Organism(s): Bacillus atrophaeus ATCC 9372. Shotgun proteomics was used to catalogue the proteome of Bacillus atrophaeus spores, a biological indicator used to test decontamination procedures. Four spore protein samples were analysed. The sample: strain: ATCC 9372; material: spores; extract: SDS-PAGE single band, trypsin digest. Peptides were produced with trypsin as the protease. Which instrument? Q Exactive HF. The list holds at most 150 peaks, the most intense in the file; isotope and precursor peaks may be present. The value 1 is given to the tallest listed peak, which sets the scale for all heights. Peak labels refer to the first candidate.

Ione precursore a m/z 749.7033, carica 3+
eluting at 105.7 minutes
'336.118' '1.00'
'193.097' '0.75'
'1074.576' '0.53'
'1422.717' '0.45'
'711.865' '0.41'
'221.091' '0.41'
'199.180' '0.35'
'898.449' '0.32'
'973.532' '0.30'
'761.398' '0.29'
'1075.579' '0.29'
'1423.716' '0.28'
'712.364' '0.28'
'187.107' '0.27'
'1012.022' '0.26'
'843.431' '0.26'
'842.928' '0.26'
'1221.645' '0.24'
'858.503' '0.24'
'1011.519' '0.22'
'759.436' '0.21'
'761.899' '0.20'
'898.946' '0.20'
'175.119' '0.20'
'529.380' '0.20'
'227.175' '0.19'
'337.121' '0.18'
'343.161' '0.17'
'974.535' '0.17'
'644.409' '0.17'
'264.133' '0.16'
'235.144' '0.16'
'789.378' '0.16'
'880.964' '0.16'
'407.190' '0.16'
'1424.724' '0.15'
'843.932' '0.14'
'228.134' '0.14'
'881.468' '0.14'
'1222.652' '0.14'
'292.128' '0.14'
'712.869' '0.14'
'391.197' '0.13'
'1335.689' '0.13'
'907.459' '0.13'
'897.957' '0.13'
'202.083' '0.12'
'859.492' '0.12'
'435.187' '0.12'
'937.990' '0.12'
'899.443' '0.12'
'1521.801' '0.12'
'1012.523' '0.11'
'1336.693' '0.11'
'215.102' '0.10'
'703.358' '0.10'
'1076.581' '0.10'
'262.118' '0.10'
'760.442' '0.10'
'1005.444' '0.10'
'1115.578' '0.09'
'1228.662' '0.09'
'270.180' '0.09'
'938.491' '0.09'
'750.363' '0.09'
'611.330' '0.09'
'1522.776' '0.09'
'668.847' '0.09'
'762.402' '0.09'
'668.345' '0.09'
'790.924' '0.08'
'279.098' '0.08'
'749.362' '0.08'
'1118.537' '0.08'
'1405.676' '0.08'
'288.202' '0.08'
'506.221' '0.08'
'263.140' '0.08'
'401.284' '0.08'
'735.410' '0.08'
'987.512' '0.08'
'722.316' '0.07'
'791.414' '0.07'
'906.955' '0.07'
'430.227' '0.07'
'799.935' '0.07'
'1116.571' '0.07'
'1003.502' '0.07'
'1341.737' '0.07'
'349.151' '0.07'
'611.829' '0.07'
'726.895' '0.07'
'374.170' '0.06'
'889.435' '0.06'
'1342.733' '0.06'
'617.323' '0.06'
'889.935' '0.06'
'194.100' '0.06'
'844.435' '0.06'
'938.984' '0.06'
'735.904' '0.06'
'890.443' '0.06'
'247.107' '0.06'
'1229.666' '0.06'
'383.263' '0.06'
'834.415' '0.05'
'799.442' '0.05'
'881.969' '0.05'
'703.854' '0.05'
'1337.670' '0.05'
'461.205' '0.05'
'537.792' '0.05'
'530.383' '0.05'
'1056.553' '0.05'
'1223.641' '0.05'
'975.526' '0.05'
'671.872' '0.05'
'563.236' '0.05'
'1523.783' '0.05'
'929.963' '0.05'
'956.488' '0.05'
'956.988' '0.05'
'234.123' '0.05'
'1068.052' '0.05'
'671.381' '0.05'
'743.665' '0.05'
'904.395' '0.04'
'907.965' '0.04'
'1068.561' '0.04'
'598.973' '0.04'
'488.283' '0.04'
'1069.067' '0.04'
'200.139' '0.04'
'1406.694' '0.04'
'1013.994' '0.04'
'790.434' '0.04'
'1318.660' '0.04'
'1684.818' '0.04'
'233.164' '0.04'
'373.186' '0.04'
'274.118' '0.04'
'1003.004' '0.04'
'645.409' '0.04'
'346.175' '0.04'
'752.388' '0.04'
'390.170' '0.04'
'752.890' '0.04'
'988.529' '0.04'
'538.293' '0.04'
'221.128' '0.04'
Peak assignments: y1 +R 175.119; y2 +I 288.202; y3 +L 401.284; y4 +K 529.380; y5 +D 644.409; y6 +D 759.436; y7 +V 858.503; y8 +D 973.532; y9 +T 1074.576; y9^2 537.792; y10 +F 1221.645; y10^2 611.330; y11 +N 1335.689; y11^2 668.345; y12 +S 1422.717; y12^2 711.865; y13 +V 1521.801; y13^2 761.398; y14^2 +Y 842.928; y15^2 +Q 906.955; y16^2 +V 956.488; y17^2 +D 1013.994; b2 +GY 221.091; b3 +D 336.118; b4 +V 435.187; y9-H2O 1056.553; y11-NH3 1318.660; y12-NH3^2 703.358; y13-H2O^2 752.388; y14-NH3^2 834.415; y15-H2O^2 897.957; y15-NH3^2 898.449; a2 193.097; a4 407.190; int VS 187.107; int LI-CO 199.180; int VQ-CO 200.139; int SN 202.083; int DV 215.102; int LI 227.175; int VQ 228.134; int NF-CO 234.123; int YV-CO 235.144; int NF 262.118; int YV 263.140; int QY-CO 264.133; int YD 279.098; int QY 292.128; int DVQ 343.161; int SNF 349.151; int VQY 391.197; int YDVQ 506.221; a2 13C 194.100; b3 13C 337.121; y4 13C 530.383; y9^2 13C 538.293; y10^2 13C 611.829; y5 13C 645.409; y11^2 13C 668.847; y12-NH3^2 13C 703.854; y12^2 13C 712.364; y12^2 13C2 712.869; y13-H2O^2 13C 752.890; y6 13C 760.442; y13^2 13C 761.899; y13^2 13C2 762.402; y14^2 13C 843.431; y14^2 13C2 843.932; y14^2 13C3 844.435; y15-NH3^2 13C 898.946; y15-NH3^2 13C2 899.443; y15^2 13C 907.459; y15^2 13C2 907.965; y16^2 13C 956.988; y8 13C 974.535; y9 13C 1075.579; y9 13C2 1076.581; y10 13C 1222.652; y11 13C 1336.693; y12 13C 1423.716; y12 13C2 1424.724
Assignment: GYDVQYVSNFTDVDDKLIR
Reliability: near certain, 99%
Molecular formula: C100H151N25O34 | Monoisotopic mass: 2246.0855 Da | Intensity explained: 73% | Backbone bonds with an ion: 17 of 18 | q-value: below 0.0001 | Source protein: Cysteine--tRNA ligase (cysS, A0ABM5M3E5) | Taxon: Bacillus atrophaeus | Neutral mass: 2246.088 Da